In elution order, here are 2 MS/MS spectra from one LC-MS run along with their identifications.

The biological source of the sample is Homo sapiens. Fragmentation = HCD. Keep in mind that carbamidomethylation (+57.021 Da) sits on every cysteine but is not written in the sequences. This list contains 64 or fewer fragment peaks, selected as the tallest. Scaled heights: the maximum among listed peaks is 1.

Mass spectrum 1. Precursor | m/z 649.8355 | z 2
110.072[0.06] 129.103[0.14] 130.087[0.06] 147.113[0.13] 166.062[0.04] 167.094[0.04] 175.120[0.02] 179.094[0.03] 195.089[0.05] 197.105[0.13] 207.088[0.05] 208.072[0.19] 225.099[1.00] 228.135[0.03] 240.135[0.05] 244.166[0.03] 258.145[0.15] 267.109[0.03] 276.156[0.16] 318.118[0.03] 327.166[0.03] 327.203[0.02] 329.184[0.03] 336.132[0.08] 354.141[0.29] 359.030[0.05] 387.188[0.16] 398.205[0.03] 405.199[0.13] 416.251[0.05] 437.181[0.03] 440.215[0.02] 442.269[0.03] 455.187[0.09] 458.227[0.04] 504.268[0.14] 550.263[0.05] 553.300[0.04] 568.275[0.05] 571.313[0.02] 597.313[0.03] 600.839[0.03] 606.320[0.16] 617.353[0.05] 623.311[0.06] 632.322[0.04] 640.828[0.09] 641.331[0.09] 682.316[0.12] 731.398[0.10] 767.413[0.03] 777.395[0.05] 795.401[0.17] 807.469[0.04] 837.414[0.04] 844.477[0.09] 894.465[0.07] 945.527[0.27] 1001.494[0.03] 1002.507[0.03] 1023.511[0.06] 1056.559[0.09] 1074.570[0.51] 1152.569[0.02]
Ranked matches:
1) SHETLNIVEEK, 0.99
Ion assignments: {"147.113": "y1 +K", "276.156": "y2 +E", "405.199": "y3 +E", "504.268": "y4 +V", "617.353": "y5 +I", "731.398": "y6 +N", "844.477": "y7 +L", "945.527": "y8 +T", "1074.570": "y9 +E", "606.320": "y10^2+ +H", "225.099": "b2 +SH", "354.141": "b3 +E", "455.187": "b4 +T", "568.275": "b5 +L", "682.316": "b6 +N", "795.401": "b7 +I", "398.205": "b7^2+", "894.465": "b8 +V", "1023.511": "b9 +E", "129.103": "y1-H2O", "130.087": "y1-NH3", "258.145": "y2-H2O", "387.188": "y3-H2O", "1056.559": "y9-H2O", "597.313": "y10-H2O^2+", "207.088": "b2-H2O", "336.132": "b3-H2O", "437.181": "b4-H2O", "550.263": "b5-H2O", "777.395": "b7-H2O", "197.105": "a2", "640.828": "prec-H2O^2+", "228.135": "int LN", "267.109": "int HE", "327.203": "int NIV", "329.184": "int TLN", "442.269": "int TLNI", "458.227": "int ETLN", "110.072": "imm H", "641.331": "prec-H2O^2+ isotope"}

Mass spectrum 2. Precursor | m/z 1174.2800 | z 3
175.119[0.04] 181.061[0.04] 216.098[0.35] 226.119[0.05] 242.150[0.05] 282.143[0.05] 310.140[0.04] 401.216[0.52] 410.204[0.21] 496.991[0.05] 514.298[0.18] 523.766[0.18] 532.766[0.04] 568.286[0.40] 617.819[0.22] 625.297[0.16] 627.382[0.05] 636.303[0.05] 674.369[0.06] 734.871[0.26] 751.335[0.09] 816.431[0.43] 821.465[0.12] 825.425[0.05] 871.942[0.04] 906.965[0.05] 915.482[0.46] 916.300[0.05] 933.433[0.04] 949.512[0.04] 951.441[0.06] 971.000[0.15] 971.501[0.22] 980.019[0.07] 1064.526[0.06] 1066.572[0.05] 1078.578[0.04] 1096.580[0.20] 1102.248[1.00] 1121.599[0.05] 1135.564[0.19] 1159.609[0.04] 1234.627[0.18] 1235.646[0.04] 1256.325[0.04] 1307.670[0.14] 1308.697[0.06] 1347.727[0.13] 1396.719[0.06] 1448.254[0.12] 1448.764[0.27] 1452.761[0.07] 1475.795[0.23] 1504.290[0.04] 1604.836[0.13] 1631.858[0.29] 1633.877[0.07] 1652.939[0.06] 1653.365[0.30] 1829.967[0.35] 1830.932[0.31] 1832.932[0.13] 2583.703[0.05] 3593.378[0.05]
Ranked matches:
1) SQPPSQPEDLSLAVLQ[Deamidated]PTPQVTQEQGHLLPER, 0.85
2) other, 0.15
Ion assignments: {"175.119": "y1 +R", "401.216": "y3 +PE", "514.298": "y4 +L", "627.382": "y5 +L", "821.465": "y7 +GH", "949.512": "y8 +Q", "1078.578": "y9 +E", "1307.670": "y11 +TQ", "1631.858": "y14 +PQV", "816.431": "y14^2+", "1829.967": "y16 +PT", "915.482": "y16^2+", "1121.599": "y20^2+", "1448.764": "y26^2+", "1604.836": "y29^2+ +PSQ", "1653.365": "y30^2+ +P", "216.098": "b2 +SQ", "410.204": "b4 +PP", "625.297": "b6 +SQ", "906.965": "y16-NH3^2+", "971.000": "y17-H2O^2+", "971.501": "y17-NH3^2+", "1504.290": "y27-NH3^2+", "226.119": "int QP", "636.303": "int PPSQPE"}